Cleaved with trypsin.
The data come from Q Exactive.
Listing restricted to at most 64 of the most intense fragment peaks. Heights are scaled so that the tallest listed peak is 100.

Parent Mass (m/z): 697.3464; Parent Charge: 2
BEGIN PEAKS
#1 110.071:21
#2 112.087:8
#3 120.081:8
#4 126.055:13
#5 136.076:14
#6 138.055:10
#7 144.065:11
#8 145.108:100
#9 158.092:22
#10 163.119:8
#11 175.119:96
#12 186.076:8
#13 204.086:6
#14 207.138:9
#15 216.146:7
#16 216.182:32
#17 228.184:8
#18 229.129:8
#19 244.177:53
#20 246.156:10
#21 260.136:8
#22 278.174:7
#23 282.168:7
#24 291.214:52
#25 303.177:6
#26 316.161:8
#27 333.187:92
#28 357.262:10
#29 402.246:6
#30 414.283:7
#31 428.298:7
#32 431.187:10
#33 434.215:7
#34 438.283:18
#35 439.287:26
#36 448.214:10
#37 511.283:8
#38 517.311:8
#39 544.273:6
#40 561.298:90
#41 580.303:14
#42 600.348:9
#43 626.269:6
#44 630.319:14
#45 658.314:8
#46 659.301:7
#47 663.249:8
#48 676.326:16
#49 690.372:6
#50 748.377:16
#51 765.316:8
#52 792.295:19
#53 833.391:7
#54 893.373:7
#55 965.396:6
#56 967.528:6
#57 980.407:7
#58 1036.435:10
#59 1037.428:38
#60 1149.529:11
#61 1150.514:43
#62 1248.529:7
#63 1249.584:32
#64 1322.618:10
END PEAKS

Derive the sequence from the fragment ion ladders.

A precursor at m/z 697.3464 with charge 2+ means a neutral mass of 1392.678 Da.

Starting from water plus a proton (19.018), the y series reads from the C-terminus:
y1 175.119: +156.101 = R
y2 246.156: +71.037 = A
y3 333.187: +87.031 = S
y4 448.214: +115.027 = D
y5 561.298: +113.084 = L/I
y6 676.326: +115.028 = a mass that would fit D
y8 893.373: +217.047 = maybe C(+57.02) + G; order not shown
y9 980.407: +87.034 = S
y10 1037.428: +57.021 = G
y11 1150.514: +113.086 = L/I
From the last y ion to the whole peptide (MH+): 243.17 = V with the terminal +144.10

The b ladder begins at 1.007 (a proton) and is read from the N-terminus:
b1 244.177: +243.170 = V with the terminal +144.10
b2 357.262: +113.085 = L/I
b3 414.283: +57.021 = G
b? 833.391: +419.108 = residues not identified by this step

Combined: [+144.1021]-VLGS{217.047}{115.028}LDSAR. These steps give only the mass of each gap. Leu and Ile weigh the same, so both are written L.

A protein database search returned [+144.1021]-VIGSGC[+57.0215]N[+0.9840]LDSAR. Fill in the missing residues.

217.047 Da is GC[+57.0215], whose residues add up to 217.052.
115.028 Da is N[+0.9840], whose residues add up to 115.027.
The peptide's calculated mass is 1392.679 Da.

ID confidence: 99%
Labelled peaks:
ion	m/z
Imm-R-NH3	112.09
whole tag	145.11
y1-NH3+	158.09
y1+	175.12
a1+	216.18
y2-NH3+	229.13
b1+	244.18
y2+	246.16
y3-NH3+	316.16
y3+	333.19
b2+	357.26
b3+	414.28
y4-NH3+	431.19
y4+	448.21
y5-NH3+	544.27
y5+	561.30
y6-H2O+	658.31
y6-NH3+	659.30
y6+	676.33
b7+	833.39
y8+	893.37
y9+	980.41
y10+	1037.43
y11+	1150.51